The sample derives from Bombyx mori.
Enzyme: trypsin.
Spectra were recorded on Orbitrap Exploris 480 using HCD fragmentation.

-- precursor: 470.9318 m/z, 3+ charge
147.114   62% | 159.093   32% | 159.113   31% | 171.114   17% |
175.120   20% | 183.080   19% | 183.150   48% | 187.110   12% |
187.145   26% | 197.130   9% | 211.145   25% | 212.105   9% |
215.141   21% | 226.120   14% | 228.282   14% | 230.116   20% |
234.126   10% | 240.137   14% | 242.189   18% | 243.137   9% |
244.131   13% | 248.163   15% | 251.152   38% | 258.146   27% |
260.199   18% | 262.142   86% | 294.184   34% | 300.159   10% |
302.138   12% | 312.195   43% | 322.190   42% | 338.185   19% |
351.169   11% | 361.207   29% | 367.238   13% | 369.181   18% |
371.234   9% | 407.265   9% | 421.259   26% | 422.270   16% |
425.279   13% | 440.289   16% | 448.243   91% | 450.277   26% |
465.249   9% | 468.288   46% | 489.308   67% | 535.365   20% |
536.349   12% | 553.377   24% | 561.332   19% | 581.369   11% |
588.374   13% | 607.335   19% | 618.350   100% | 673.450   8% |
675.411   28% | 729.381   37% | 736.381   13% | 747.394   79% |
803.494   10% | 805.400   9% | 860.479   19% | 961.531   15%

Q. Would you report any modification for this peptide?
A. None.

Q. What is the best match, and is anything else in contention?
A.
* LHAVWESVGATLK (0.99)

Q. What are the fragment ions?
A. 489.308 -> y5; 147.114 -> y1; 322.190 -> b3; 251.152 -> b2; 159.093 -> imm. W; 675.411 -> y7; 421.259 -> b4; 230.116 -> int(GAT); 607.335 -> b5; 260.199 -> y2; 242.189 -> y2-H2O; 226.120 -> int(SVG-H2O); 736.381 -> b6; 588.374 -> y6; 244.131 -> int(SVG); 805.400 -> b7-H2O; 212.105 -> int(GAT-H2O)

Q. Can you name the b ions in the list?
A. b2, b3, b4, b5 and b6.

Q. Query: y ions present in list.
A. y1, y2, y5, y6 and y7.

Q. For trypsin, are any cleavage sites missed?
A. The peptide contains none.